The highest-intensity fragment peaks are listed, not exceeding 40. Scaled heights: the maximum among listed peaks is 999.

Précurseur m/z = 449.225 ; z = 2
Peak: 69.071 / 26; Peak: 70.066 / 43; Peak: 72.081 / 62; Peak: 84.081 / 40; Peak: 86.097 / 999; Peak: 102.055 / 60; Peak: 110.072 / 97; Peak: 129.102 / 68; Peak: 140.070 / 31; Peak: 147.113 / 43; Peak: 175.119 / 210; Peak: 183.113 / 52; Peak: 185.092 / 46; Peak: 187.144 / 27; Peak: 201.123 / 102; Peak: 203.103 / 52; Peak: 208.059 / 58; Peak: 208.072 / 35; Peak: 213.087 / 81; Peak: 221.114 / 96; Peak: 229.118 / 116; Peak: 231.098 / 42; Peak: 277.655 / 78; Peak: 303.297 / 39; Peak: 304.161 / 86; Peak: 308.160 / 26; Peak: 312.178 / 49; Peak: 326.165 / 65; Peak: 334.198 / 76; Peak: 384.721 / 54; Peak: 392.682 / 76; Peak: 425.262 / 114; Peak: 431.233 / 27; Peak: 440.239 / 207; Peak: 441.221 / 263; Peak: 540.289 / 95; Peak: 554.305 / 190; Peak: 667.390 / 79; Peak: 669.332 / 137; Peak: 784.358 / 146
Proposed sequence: IDEDLHR (fairly high)
Calculated monoisotopic mass: 896.4352 Da
Explained intensity: 54%
Cleavages seen: 6 of 6
Neutral mass: 896.435 Da
Order not shown by the fragments: none
Explained peaks:
  175.119 y1
  312.178 y2
  425.262 y3
  540.289 y4
  669.332 y5
  784.358 y6
  392.682 y6(2+)
  229.118 b2
  326.165 y5-H2O(2+)
  201.123 a2
  86.097 imm L/I
  102.055 imm E
  110.072 imm H

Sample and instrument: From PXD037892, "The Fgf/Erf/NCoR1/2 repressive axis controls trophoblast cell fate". The sample was taken from Mus musculus. Sample conditions: strain: TSGFP trophoblast stem cell line; material: trophoblast stem cells; genotype: Tbl1x-3xFlag overexpression; treatment: PD0325901; dose: 3 µM; extract: anti-FLAG co-immunoprecipitation of nuclear extract, on-bead digest; method: Q Exactive HF. The protease here was trypsin. How were the ions fragmented? By HCD.